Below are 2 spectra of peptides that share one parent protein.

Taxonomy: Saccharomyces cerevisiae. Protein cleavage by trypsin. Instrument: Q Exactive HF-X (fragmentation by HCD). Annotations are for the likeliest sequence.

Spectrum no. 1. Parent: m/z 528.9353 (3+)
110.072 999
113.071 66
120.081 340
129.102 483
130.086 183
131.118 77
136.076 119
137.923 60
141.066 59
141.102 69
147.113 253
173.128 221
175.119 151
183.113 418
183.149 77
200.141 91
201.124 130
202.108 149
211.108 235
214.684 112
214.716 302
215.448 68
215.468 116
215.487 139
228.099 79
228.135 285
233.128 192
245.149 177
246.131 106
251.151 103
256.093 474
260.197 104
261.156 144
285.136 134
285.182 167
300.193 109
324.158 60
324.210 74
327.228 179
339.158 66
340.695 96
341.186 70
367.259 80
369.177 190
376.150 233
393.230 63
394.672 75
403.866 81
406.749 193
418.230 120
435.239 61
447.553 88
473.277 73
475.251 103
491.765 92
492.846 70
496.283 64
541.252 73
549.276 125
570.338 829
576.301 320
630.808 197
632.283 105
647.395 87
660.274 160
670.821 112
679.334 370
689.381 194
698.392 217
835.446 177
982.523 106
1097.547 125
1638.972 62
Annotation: 110.072 H immonium | 120.081 F immonium | 136.076 Y immonium | 175.119 y1 | 200.141 a2 | 211.108 b2-NH3 | 228.135 b2 | 341.186 y6-NH3++ | 376.150 internal PYD | 418.230 y7++ | 473.277 y4 | 491.765 y8++ | 549.276 y9++ | 570.338 y5 | 630.808 y10++ | 660.274 internal PYDFH | 670.821 y11-NH3++ | 679.334 y11++ | 698.392 y6 | 835.446 y7 | 982.523 y8 | 1097.547 y9
Peptide: LNPYDFHQPLANR
Reliability: high

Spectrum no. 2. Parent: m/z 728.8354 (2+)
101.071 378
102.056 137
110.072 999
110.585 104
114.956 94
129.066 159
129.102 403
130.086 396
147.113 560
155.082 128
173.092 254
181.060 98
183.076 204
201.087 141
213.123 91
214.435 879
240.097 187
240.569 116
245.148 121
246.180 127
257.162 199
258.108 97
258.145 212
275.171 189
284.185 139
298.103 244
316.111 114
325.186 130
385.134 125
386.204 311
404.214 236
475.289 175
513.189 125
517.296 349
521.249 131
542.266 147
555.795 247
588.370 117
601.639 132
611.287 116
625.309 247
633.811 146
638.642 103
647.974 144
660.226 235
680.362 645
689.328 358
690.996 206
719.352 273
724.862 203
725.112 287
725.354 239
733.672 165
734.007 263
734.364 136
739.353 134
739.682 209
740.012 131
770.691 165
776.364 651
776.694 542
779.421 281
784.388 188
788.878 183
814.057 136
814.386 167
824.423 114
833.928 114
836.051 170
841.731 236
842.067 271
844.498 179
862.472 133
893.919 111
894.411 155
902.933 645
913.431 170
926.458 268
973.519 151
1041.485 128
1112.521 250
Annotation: 101.071 Q immonium | 102.056 a1 | 129.102 y1-H2O | 130.086 y1-NH3 | 147.113 y1 | 173.092 a2 | 183.076 b2-H2O | 201.087 b2 | 257.162 y2-H2O | 258.145 y2-NH3 | 275.171 y2 | 298.103 b3-H2O | 316.111 b3 | 385.134 b4-H2O | 386.204 y3-H2O | 404.214 y3 | 513.189 b5-H2O | 517.296 y4 | 660.226 b6-H2O | 680.362 y5 | 779.421 y6 | 926.458 y7
Peptide: EADSQM(+15.99)VYLEQK
Reliability: high

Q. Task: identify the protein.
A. Exodeoxyribonuclease 1 (EXO1, P39875).

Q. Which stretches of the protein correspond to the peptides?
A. EADSQMVYLEQK (150-161), LNPYDFHQPLANR (350-362).

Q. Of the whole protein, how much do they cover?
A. 4% coverage, from 25 of 702 residues.